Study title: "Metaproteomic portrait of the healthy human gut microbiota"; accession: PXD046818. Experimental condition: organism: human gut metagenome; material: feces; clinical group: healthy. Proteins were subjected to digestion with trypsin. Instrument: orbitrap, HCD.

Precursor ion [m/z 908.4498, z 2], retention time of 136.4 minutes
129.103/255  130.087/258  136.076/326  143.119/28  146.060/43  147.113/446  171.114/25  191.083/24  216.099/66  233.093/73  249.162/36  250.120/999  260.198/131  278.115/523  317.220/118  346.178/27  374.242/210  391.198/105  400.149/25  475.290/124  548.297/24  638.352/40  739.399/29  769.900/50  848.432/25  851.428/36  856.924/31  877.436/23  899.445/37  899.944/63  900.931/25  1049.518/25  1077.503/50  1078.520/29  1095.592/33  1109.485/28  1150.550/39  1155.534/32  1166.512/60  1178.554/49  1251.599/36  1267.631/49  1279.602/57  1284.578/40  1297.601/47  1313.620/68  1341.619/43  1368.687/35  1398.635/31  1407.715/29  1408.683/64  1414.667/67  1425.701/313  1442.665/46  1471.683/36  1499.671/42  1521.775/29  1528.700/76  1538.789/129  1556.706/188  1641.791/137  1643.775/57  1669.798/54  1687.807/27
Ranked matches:
1) NYIGTGDRAETYTGGLK (confidence 0.99)
PTMs: none; Elemental formula: C78H122N22O28; Monoisotopic mass: 1814.8799 Da; Mass error: +2.8 ppm; Explained intensity: 86%; Bond coverage: 13 of 16
Assignments:
129.103  y1-18
130.087  y1-17
136.076  imm. Y
143.119  int(IG-28)
147.113  y1
171.114  int(IG)
216.099  int(GTG)
250.120  a2
260.198  y2
278.115  b2
317.220  y3
374.242  y4
391.198  b3
475.290  y5
548.297  y10^2
638.352  y6
739.399  y7
769.900  y15^2
851.428  y16^2
899.445  precursor-18^2
899.944  precursor-17^2
1077.503  b10
1095.592  y10
1150.550  a11
1178.554  b11
1267.631  y12
1313.620  a12
1341.619  b12
1368.687  y13
1407.715  y14-18
1408.683  y14-17
1414.667  a13
1425.701  y14
1442.665  b13
1471.683  a14
1499.671  b14
1521.775  y15-17
1538.789  y15
1556.706  b15
1641.791  a16
1669.798  b16